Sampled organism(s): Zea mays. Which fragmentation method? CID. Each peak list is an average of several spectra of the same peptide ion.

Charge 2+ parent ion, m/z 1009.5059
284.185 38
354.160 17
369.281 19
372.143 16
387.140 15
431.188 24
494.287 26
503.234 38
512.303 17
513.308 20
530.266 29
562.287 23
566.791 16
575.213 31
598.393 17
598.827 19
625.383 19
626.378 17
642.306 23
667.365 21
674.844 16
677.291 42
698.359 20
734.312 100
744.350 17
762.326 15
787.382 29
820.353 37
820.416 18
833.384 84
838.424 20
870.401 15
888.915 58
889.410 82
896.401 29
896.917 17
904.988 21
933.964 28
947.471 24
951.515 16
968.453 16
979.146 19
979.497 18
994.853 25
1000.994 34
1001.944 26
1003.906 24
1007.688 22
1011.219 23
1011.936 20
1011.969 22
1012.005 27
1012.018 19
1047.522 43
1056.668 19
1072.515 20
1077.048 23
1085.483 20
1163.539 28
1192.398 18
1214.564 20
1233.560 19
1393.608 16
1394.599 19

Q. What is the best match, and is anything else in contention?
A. ILGLDIC(cam)ADTIVGDQMQR, 0.99

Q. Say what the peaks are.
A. b3 at 284.185, b5-H2O at 494.287, b5 at 512.303, b6 at 625.383, y5 at 677.291, y6 at 734.312, y7 at 833.384, b8-H2O at 838.424, y16++ at 896.401, y16++ M+1 at 896.917, precursor-NH3++ at 1000.994, y9 at 1047.522, b10 at 1072.515, y11 at 1233.560, y12 at 1393.608, y12 M+1 at 1394.599

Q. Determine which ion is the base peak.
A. What appears at m/z 734.312 is y6, namely the last 6 residues (GDQMQR), charge 1+.

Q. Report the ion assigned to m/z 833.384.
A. m/z: 833.384 | Ion: y7 | Description: the last 7 residues (VGDQMQR), charge 1+

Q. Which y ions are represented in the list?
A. y5, y6, y7, y9, y11, y12 and y16.